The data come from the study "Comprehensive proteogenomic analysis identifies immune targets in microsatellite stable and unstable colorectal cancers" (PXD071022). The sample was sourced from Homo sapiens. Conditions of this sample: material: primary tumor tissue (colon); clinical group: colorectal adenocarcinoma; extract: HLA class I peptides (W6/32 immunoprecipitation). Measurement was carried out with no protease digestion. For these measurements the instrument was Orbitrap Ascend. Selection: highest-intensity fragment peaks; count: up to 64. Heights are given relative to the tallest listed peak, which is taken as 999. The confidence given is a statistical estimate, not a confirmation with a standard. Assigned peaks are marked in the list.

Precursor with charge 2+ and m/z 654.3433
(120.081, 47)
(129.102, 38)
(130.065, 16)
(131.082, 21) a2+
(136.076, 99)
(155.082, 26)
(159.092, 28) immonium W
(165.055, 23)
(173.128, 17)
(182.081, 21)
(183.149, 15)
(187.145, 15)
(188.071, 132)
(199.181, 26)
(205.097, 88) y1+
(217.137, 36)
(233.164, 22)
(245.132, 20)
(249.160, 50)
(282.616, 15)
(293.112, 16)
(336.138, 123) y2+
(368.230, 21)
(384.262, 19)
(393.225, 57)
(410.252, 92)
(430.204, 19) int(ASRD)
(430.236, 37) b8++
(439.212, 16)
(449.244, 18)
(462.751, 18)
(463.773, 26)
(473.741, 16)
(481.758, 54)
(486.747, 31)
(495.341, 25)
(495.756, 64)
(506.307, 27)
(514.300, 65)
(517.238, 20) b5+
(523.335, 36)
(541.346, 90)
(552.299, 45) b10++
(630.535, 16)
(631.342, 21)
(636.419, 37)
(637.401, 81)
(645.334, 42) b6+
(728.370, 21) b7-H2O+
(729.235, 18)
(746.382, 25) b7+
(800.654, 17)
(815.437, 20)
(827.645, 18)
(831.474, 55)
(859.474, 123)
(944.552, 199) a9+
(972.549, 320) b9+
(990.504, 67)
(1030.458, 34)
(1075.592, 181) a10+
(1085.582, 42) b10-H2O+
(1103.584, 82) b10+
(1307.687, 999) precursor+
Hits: {"SASRDKTIIMW": "99%"}
Formula: C57H94N16O17S
Monoisotopic mass: 1306.6704 Da
Protein match: Small ribosomal subunit protein RACK1 (RACK1, P63244)
Protein's organism: Homo sapiens
Order not fixed by the main ion series: S1-D5